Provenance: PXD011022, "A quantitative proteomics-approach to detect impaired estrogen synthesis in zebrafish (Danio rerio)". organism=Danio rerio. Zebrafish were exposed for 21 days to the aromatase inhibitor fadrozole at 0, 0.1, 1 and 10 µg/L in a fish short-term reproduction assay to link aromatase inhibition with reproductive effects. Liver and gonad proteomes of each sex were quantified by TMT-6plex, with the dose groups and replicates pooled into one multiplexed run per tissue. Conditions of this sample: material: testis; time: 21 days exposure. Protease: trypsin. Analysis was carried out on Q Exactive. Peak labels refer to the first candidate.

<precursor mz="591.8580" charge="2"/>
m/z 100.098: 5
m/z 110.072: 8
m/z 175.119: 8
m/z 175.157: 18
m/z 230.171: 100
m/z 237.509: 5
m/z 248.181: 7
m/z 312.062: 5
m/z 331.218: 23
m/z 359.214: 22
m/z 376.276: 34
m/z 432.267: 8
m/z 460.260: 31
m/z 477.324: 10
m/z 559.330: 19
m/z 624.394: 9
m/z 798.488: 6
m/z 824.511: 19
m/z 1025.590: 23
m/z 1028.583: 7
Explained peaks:
- y1, 175.12
- y5, 624.39
- y7, 824.51
- b1, 359.21
- b2, 460.26
- b3, 559.33
- a1, 331.22
- a2, 432.27
- intact tag, 230.17
Putative peptide: (+229.16)-ETVVRPPR, probability 0.98
Molecular formula: C49[13C]4H92N15[15N]O14
Monoisotopic mass: 1181.7083 Da
Precursor error: -5.8 ppm
Share of listed intensity explained: 65%
Backbone bonds with an ion: 4 of 7
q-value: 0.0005
Protein: Elongation factor-like 1 (efl1, A0A0R4ITN4)
Measured neutral mass: 1181.701 Da
Order not fixed by the main ion series: V4-P7